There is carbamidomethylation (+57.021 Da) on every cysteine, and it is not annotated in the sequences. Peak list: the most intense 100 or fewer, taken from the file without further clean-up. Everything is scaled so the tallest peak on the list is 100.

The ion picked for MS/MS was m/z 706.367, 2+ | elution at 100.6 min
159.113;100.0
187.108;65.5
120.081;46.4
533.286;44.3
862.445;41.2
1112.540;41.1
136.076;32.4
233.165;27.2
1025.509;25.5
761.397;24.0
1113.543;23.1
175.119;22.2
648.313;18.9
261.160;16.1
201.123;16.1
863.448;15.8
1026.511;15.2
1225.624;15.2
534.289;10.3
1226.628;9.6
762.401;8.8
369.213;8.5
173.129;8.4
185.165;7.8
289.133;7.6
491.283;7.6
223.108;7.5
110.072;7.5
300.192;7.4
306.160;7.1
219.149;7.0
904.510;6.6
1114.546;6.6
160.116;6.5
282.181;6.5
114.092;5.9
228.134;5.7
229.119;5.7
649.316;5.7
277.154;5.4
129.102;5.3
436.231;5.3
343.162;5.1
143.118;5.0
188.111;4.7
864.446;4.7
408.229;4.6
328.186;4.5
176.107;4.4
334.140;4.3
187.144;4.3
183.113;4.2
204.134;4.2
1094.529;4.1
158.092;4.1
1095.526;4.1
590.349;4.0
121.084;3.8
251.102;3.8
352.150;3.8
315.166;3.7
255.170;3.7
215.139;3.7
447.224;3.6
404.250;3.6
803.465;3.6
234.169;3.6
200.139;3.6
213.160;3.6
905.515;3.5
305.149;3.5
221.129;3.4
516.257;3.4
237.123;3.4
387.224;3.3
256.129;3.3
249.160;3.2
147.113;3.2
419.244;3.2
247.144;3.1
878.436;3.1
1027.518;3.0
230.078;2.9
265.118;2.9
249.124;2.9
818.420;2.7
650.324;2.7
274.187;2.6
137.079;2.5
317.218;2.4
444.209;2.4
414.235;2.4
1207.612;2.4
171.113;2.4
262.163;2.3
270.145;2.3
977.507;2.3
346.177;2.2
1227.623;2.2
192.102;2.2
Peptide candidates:
  SVLSYTLDNIMR - very high, 99%
Modifications: none
Theoretical neutral mass: 1410.7177 Da
Matched intensity: 74%
Backbone bonds with an ion: 10 of 11
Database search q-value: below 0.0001
From protein: Valine--tRNA ligase (valS, Q931Q1)
Protein positions: 667-678
Precursor neutral mass: 1410.719 Da
Stretches of unproven order: S1-V2
Peaks accounted for:
175.119: y1
306.160: y2
419.244: y3
533.286: y4
648.313: y5
761.397: y6
862.445: y7
1025.509: y8
1112.540: y9
1225.624: y10
187.108: b2
300.192: b3
387.224: b4
158.092: y1-NH3
289.133: y2-NH3
516.257: y4-NH3
1094.529: y9-H2O
1207.612: y10-H2O
282.181: b3-H2O
369.213: b4-H2O
159.113: a2
173.129: int. LS-CO
183.113: int. LS-H2O
185.165: int. VL-CO
187.144: int. TL-CO
200.139: int. NI-CO
201.123: int. LS
213.160: int. VL
215.139: int. TL
223.108: int. SY-CO
228.134: int. NI
229.119: int. LD
230.078: int. DN
237.123: int. YT-CO
251.102: int. SY
265.118: int. YT
334.140: int. SYT-H2O
343.162: int. LDN
352.150: int. SYT
444.209: int. TLDN
136.076: Imm-Y
137.079: Imm-Y 13C
160.116: a2 13C
188.111: b2 13C
534.289: y4 13C
649.316: y5 13C
650.324: y5 13C2
762.401: y6 13C
863.448: y7 13C
864.446: y7 13C2
1026.511: y8 13C
1027.518: y8 13C2
1095.526: y9-H2O 13C
1113.543: y9 13C
1114.546: y9 13C2
1226.628: y10 13C
1227.623: y10 13C2
Likely co-fragmented peptide: FIFVTGGVVSSLGK/2 at m/z 705.90, with y1 147.113, y2 204.134, b2 261.160, y3 317.218, y4 404.250, b3 408.229, y5 491.283, y6 590.349, y9 803.465, y10 904.510

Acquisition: This sample is of Staphylococcus aureus origin. Sample conditions: strain: SA191REV (sequence type 239); material: cells; medium: LB. Proteins were proteolysed with trypsin. Spectrometer: Q Exactive HF.